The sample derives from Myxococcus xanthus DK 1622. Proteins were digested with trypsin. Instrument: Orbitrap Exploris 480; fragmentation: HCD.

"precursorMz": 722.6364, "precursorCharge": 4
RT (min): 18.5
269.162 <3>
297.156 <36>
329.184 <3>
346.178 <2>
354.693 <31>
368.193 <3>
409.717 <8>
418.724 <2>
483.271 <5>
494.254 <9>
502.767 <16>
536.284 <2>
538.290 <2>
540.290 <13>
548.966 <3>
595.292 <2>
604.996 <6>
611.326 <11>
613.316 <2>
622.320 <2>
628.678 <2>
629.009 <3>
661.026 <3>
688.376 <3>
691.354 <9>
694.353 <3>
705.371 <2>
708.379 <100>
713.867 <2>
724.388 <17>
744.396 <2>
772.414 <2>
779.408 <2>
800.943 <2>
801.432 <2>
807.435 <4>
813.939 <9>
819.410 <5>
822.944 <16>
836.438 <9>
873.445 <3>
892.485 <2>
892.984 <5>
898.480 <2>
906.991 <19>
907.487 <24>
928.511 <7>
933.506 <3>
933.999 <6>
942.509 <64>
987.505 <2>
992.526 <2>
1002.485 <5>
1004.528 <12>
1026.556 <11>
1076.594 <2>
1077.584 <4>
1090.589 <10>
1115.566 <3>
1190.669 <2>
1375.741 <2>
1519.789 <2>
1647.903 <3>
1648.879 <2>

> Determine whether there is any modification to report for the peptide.
None.

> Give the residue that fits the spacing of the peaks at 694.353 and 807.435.
The two peaks differ by 113.082; this matches leucine or isoleucine (L/I), residue mass 113.084.

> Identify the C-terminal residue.
N (asparagine).

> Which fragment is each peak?
708.379 -> y7 | 942.509 -> b18^2 | 297.156 -> internal PAQ | 354.693 -> y7^2 | 907.487 -> b17^2 isotope | 906.991 -> b17^2 | 502.767 -> y10^2 | 822.944 -> b15^2 | 540.290 -> y5 | 1004.528 -> y10 | 611.326 -> y6 | 1026.556 -> b20^2 | 1090.589 -> b21^2 | 494.254 -> y10-17^2 | 691.354 -> y7-17 | 813.939 -> b15-18^2 | 836.438 -> y8 | 933.999 -> b18-17^2 | 604.996 -> b17^3 | 483.271 -> y4 | 819.410 -> y8-17 | 807.435 -> b7 | 694.353 -> b6 | 661.026 -> b19^3 | 629.009 -> b18^3 isotope | 688.376 -> b12^2 | 548.966 -> b15^3 | 368.193 -> internal APAQ | 933.506 -> b18-18^2 | 346.178 -> y7-17^2 | 772.414 -> b14^2 | 418.724 -> y8^2 | 992.526 -> b9 | 628.678 -> b18^3 | 898.480 -> b17-17^2 | 538.290 -> y11^2 | 987.505 -> y10-17 | 1375.741 -> b12 | 536.284 -> internal PAAPAQ

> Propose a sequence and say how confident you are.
{"VHKDDVLGQLNRPATPAAPAQPAGPRPN": "confident"}

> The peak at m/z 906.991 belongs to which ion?
The ion observed at m/z 906.991 is b17^2. It represents the first 17 residues (VHKDDVLGQLNRPATPA), charge 2+.